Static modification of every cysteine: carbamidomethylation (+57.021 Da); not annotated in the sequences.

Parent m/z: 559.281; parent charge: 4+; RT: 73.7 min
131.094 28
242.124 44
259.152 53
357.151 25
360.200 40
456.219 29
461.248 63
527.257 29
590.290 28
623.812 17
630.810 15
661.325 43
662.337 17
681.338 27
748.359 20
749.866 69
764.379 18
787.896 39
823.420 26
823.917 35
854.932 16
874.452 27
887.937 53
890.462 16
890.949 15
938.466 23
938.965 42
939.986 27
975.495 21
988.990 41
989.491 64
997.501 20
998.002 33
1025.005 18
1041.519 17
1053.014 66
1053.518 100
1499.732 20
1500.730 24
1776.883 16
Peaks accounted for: y8+ (764.38), z1+ +K (131.09), z3+ +AG (259.15), z4+ +T (360.20), z5+ +T (461.25), z6+ +E (590.29), z7+ +A (661.33), z8+ +S (748.36), z11+ +AAV (989.49), z14++ +EAA (630.81), z15++ +T (681.34), z16++ +H (749.87), z18++ +LP (854.93), z19++ +A (890.46), z20++ +V (939.99), z21++ +D (997.50), c2+ +HS (242.12), c3+ +D (357.15), c4+ +V (456.22), c5+ +A (527.26), c8+ +LPH (874.45), c9+ +T (975.50), c12++ +EAA (623.81), c16++ (787.90), c17++ +A (823.42), c18++ +E (887.94), c19++ +T (938.47), c20++ +T (988.99), c22++ +AG (1053.01), z7+H+ (662.34), z16+H+ (1499.73), c17++ iso1 (823.92), c19++ iso1 (938.97), z21++ iso1 (998.00), c22++ iso1 (1053.52), z16+H+ iso1 (1500.73)
Putative IDs: {"HSDVALPHTEAAAAVSAETTAGK": "99%"}
Mods: none; Elemental formula: C94H152N28O35; Theoretical neutral mass: 2233.0975 Da; Bond coverage: 15 of 22; Observed mass: 2233.095 Da; Order taken from the database: H1-S2, L6-P7, E10-A12, A13-V15, A21-G22

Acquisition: The sample was obtained from Mus musculus. Experimental condition: run type: fraction series; strain: C57BL/6; material: hippocampus; extract: synaptosome fraction; treatment: DSSO cross-linking; fraction: SCX fraction 17. Proteolysis: trypsin. Measured on LTQ Orbitrap Elite (ETD).